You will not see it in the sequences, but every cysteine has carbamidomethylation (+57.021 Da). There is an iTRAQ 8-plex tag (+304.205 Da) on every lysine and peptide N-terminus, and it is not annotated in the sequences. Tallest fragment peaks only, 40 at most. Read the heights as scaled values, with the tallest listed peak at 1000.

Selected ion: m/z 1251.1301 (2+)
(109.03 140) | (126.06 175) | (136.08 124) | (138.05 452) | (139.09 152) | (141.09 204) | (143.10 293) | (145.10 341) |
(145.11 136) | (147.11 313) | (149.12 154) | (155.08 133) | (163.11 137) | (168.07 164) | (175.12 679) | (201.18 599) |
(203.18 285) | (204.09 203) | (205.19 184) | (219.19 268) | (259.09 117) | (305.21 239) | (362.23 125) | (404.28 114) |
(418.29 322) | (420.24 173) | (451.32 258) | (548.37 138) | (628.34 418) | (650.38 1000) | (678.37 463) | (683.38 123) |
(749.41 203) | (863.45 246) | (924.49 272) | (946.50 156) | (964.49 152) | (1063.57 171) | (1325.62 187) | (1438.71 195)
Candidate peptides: no reliable match

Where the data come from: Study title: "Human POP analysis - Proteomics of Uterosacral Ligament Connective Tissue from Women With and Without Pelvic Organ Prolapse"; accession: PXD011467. Material from Homo sapiens was analysed. Conditions of this sample: material: uterosacral ligament connective tissue. The digesting enzyme was trypsin. The measurements were made on Q Exactive.